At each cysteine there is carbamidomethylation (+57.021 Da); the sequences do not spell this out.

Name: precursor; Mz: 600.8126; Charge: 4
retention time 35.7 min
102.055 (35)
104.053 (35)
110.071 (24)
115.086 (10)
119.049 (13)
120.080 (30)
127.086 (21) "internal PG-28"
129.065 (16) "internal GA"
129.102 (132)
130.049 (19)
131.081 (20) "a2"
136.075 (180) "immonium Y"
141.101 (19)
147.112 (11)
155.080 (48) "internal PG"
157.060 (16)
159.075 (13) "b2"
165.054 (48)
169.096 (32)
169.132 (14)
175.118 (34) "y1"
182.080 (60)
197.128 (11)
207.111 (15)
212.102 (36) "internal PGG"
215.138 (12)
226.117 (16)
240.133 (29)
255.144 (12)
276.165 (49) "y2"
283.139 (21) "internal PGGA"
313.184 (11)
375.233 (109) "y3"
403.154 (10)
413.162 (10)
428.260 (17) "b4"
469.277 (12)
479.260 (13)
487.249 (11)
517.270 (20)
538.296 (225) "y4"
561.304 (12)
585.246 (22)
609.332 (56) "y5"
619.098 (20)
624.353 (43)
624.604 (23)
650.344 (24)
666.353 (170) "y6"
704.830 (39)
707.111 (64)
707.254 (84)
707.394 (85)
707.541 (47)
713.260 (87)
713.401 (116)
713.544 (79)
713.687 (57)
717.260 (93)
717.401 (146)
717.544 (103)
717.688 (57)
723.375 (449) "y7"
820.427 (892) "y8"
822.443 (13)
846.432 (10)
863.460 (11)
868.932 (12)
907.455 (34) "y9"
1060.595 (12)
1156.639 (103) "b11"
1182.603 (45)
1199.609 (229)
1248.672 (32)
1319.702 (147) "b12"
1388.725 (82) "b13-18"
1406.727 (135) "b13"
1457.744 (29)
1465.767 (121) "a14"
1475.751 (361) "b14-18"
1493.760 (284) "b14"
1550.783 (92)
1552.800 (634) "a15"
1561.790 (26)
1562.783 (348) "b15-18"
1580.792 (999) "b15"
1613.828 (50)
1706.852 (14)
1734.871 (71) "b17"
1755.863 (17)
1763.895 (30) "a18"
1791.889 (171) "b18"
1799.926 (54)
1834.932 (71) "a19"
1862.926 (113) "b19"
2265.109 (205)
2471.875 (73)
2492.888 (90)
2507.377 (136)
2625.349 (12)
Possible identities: {"SALRPSTSRSLYSSSPGGAYVTR": "99%"}
Calculated mass: 2399.2193 Da
Mass error: +0.8 ppm
Intensity explained: 67%
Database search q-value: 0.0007
Protein: Vimentin (Vim, P20152)

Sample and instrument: Species of origin: Mus musculus. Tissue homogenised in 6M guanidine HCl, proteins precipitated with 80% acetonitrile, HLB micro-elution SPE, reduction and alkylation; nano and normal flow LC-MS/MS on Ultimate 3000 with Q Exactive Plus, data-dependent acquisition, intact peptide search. Experimental condition: extract: 80% acetonitrile supernatant, HLB solid phase extraction, reduced and alkylated peptides. No protease was added before measurement.